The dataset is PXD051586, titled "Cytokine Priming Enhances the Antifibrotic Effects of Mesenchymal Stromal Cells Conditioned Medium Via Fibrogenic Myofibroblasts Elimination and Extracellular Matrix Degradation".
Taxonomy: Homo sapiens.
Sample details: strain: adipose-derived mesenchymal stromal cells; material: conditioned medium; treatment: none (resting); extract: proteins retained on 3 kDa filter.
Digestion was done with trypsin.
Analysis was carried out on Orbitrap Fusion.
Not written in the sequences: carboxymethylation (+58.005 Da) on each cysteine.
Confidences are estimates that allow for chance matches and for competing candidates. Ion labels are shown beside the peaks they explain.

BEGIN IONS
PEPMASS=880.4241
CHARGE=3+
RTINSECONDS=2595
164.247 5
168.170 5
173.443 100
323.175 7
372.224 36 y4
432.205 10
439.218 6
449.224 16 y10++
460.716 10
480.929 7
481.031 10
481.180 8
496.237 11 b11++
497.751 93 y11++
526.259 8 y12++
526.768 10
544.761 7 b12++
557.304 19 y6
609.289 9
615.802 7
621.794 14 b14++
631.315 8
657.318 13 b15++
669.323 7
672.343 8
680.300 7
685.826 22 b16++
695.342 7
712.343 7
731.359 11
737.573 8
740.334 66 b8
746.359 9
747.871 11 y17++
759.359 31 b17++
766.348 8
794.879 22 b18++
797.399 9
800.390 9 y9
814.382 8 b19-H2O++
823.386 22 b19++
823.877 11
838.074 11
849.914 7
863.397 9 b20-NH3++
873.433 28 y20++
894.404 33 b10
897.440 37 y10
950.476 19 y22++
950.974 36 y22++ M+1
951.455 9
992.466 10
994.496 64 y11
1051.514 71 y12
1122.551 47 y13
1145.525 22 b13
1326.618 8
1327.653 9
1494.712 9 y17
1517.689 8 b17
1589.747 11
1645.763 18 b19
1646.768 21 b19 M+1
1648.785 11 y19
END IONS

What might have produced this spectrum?
GAPGDRGEPGPPGPAGFAGPPGADGQPGAK (prob. 0.99)

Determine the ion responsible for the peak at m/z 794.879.
Identity of m/z 794.879: b18++ - the first 18 residues (GAPGDRGEPGPPGPAGFA), charge 2+.

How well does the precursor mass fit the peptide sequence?
The theoretical value, m/z 880.4248, yields a relative error of -0.7 ppm.